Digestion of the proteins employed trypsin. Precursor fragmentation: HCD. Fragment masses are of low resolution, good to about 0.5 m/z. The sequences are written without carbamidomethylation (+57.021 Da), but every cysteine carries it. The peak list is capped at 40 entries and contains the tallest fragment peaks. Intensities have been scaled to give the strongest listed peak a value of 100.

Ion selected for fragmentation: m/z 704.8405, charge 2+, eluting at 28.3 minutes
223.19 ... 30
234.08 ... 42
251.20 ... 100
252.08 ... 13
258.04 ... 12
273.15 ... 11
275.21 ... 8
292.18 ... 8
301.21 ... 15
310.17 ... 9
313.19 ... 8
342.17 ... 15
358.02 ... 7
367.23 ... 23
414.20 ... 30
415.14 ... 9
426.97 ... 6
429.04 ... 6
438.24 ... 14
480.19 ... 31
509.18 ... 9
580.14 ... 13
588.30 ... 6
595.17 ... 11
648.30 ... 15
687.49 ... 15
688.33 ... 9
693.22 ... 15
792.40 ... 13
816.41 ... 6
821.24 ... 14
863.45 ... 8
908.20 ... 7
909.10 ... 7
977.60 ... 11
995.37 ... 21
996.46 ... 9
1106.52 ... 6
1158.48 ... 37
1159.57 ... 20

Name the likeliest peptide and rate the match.
- LHYSSPEDIGYK (99%)

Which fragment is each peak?
b(2) 251.20, y(10) 1158.48, y(4) 480.19, b(3) 414.20, a(2) 223.19, y(3) 367.23, y(9) 995.37, y(10) isotope 1159.57, y(11)²⁺ 648.30, y(7) 821.24, y(10)²⁺ 580.14, y(5) 595.17, y(9) isotope 996.46, b(3) isotope 415.14, y(2) 310.17, y(2)-H2O 292.18, y(8) 908.20, b(5) 588.30

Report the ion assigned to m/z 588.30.
m/z 588.30: b(5), the first 5 residues (LHYSS), charge 1+.

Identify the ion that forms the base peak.
That peak, m/z 251.20, is b(2): the first 2 residues (LH), charge 1+.